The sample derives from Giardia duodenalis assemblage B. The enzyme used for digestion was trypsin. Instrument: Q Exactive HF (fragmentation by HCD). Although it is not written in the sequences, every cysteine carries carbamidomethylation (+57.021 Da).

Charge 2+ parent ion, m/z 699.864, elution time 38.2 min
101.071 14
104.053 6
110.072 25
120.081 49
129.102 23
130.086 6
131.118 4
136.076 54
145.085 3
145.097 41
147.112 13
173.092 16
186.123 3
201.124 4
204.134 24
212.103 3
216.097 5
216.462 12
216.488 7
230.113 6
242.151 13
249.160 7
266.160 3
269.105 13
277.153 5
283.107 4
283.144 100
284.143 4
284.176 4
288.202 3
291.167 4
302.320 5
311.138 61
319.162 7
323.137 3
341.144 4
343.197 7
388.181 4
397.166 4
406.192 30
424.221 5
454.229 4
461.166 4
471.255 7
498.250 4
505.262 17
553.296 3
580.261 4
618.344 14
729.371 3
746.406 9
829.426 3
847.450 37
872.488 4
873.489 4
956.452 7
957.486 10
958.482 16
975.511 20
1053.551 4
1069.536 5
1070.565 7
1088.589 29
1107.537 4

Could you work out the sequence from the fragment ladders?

In neutral form, the 2+ precursor at m/z 699.864 has a mass of 1397.713 Da.

y ions read from the C-terminal end; the starting point is water plus a proton (19.018):
y1 147.112: +128.094 = K
y2 204.134: +57.022 = G
y3 319.162: +115.028 = D
y4 406.192: +87.030 = S
y5 505.262: +99.070 = V
y6 618.344: +113.082 = L/I
y7 746.406: +128.062 = Q
y8 847.450: +101.044 = T
y9 975.511: +128.061 = Q
y10 1088.589: +113.078 = L/I
Gap from the last y ion to MH+: 310.13 = a gap that may be F + Y (this step gives no order)

Start at 1.007 (a proton) and follow the b series from the N-terminus:
b2 311.138: +310.131 = a gap that may be F + Y (this step gives no order)
b3 424.221: +113.083 = L/I

Together the steps give {310.131}LQTQLVSDGK, with each open stretch written as its mass. L = Leu or Ile.

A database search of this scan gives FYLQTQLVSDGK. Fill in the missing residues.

310.131 Da is FY, whose residues add up to 310.132.
Whole peptide: calculated 1397.719 Da, measured 1397.713.

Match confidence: 0.99
Fragment matches: 101.071: Imm-Q; 120.081: Imm-F; 129.102: y1-H2O; 130.086: y1-NH3; 136.076: Imm-Y; 147.112: y1; 186.123: y2-H2O; 204.134: y2; 212.103: int. QT-H2O; 230.113: int. QT; 242.151: int. LQ; 249.160: int. YL-CO; 277.153: int. YL; 283.144: a2; 311.138: b2; 319.162: y3; 343.197: int. LQT; 388.181: y4-H2O; 406.192: y4; 424.221: b3; 471.255: int. LQTQ; 505.262: y5; 618.344: y6; 729.371: y7-NH3; 746.406: y7; 847.450: y8; 958.482: y9-NH3; 975.511: y9; 1088.589: y10